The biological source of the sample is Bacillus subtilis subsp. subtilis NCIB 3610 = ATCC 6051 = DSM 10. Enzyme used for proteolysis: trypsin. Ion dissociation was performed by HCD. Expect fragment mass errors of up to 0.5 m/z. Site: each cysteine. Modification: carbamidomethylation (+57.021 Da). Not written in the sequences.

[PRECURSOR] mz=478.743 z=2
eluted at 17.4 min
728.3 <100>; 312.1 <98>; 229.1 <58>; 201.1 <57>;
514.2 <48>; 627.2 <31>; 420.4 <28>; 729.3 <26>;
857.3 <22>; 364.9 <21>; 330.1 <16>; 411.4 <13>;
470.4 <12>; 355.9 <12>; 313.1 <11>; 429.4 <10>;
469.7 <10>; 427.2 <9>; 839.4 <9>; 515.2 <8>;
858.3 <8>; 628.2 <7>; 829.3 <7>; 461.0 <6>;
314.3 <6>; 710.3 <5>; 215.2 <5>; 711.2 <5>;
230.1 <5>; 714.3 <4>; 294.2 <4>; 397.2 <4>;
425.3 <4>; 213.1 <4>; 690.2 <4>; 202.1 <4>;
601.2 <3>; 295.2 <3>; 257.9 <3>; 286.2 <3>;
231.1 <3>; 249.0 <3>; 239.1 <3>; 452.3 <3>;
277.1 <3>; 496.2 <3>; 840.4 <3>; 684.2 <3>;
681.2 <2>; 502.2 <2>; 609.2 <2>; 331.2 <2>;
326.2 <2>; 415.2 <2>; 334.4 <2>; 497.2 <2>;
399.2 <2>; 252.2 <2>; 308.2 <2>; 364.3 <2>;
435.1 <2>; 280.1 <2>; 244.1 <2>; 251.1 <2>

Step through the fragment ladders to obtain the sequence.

For the precursor at m/z 478.743 in charge state 2+, the neutral mass is 955.471 Da.

y series, reading in from the C-terminus, initial value water plus a proton (19.018):
y2 312.1: +293.1 = a mass that would fit H + R
y3 427.2: +115.1 = D
y4 514.2: +87.0 = S
y5 627.2: +113.0 = L/I
y6 728.3: +101.1 = T
y7 857.3: +129.0 = E
What remains between the final y ion and the whole peptide (MH+)? 99.2 = V

We read the b series from the N-terminus, starting from a proton (1.007):
b2 229.1: +228.1 = a mass that would fit D + L/I, or E + V, or M + P, or N + N
b3 330.1: +101.0 = T

That gives VETLSD[293.1 Da]; these steps do not settle the rest. Read L as L or I.

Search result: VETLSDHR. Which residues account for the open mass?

HR weighs 293.160, for the gap of 293.1.
The peptide's calculated mass is 955.472 Da.

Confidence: 99%
What each peak is: {"a(2)": 201.1, "b(2)": 229.1, "y(2)-H2O": 294.2, "y(2)": 312.1, "b(3)": 330.1, "y(6)^2": 364.9, "a(4)": 415.2, "y(7)-H2O^2": 420.4, "b(4)-H2O": 425.3, "y(3)": 427.2, "y(7)^2": 429.4, "parent-H2O^2": 469.7, "y(4)-H2O": 496.2, "a(5)": 502.2, "y(4)": 514.2, "y(4) 13C": 515.2, "y(5)-H2O": 609.2, "y(5)": 627.2, "y(5) 13C": 628.2, "y(6)-H2O": 710.3, "y(6)": 728.3, "y(6) 13C": 729.3, "y(7)-H2O": 839.4, "y(7)": 857.3, "y(7) 13C": 858.3}